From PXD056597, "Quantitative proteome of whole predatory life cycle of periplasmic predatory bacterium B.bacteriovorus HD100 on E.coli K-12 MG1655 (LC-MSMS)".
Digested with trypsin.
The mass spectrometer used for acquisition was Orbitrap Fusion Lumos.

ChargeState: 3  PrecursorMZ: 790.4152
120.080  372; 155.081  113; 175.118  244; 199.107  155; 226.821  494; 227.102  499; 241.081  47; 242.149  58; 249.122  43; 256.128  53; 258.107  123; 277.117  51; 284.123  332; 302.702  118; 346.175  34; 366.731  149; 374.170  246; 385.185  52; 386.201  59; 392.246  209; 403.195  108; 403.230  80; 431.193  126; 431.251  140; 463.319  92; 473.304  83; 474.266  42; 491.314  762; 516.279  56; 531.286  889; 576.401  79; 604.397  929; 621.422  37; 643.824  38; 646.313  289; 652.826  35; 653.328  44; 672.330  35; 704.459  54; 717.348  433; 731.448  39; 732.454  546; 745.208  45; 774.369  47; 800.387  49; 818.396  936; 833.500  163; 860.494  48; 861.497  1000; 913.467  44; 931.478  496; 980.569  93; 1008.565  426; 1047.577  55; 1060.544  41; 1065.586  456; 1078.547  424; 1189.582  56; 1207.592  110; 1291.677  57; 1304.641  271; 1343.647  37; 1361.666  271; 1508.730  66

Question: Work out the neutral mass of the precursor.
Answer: A neutral mass of 2368.224 Da follows from (m/z − 1.00728) × 3.

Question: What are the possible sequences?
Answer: [TMTpro]-SVIQEFGPEFLTADGALDR
Conf.: 99%

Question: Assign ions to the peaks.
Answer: 175.118 (y1); 403.230 (y3); 474.266 (y4); 531.286 (y5); 646.313 (y6); 717.348 (y7); 818.396 (y8); 931.478 (y9); 1078.547 (y10); 1207.592 (y11); 1304.641 (y12); 652.826 (y12 2+); 1361.666 (y13); 1508.730 (y14); 392.246 (b1); 491.314 (b2); 604.397 (b3); 732.454 (b4); 861.497 (b5); 1008.565 (b6); 1065.586 (b7); 1291.677 (b9); 386.201 (y3-NH3); 800.387 (y8-H2O); 913.467 (y9-H2O); 1060.544 (y10-H2O); 1189.582 (y11-H2O); 643.824 (y12-H2O 2+); 1343.647 (y13-H2O); 672.330 (y13-H2O 2+); 473.304 (b2-H2O); 1047.577 (b7-H2O); 463.319 (a2); 576.401 (a3); 704.459 (a4); 833.500 (a5); 980.569 (a6); 155.081 (GP internal); 199.107 (PE-CO internal); 227.102 (PE internal); 242.149 (IQ internal); 249.122 (EF-CO internal); 258.107 (QE internal); 277.117 (EF internal); 284.123 (GPE internal); 374.170 (PEF internal); 431.193 (EFGP internal); 120.080 (immonium F); 653.328 (y12 2+ 13C)